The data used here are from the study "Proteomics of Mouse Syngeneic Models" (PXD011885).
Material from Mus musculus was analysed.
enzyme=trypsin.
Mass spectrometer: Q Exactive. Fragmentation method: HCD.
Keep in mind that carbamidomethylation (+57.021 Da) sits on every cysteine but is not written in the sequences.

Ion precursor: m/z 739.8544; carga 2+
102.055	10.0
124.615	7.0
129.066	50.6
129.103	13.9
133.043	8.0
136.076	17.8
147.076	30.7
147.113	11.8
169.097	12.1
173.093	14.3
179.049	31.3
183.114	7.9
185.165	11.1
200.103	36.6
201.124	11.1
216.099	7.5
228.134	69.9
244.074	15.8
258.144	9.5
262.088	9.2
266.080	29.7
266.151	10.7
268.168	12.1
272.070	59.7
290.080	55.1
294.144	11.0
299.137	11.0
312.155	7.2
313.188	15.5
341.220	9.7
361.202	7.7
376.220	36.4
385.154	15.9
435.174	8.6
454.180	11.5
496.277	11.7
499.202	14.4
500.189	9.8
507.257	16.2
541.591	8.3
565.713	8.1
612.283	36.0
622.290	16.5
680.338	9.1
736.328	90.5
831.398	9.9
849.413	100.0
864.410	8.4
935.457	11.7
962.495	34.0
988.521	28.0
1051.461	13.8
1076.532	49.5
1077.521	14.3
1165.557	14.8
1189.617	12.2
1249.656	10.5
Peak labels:
y1+: 147.113
y3+: 376.220
y4+: 507.257
y5+: 622.290
y6+: 736.328
y7+: 849.413
y8+: 962.495
y9+: 1076.532
y10+: 1189.617
b2+: 290.080
y1-H2O+: 129.103
y2-NH3+: 258.144
y7-H2O+: 831.398
b2-H2O+: 272.070
b3-H2O+: 385.154
b4-H2O+: 499.202
b5-H2O+: 612.283
a1+: 102.055
a2+: 262.088
internal LN: 228.134
internal LNL: 341.220
C(cam) immonium: 133.043
Peptide: ECLNLLNDMTQK (confident, 99%)
PTMs: only the fixed ones
Theoretical neutral mass: 1477.6905 Da
Share of listed intensity explained: 57%
Cleavages seen: 9 of 11
From protein: Nucleoporin NDC1 (Ndc1, Q8VCB1)
Protein's organism: Mus musculus
Stretches of unproven order: E1-C2, T10-Q11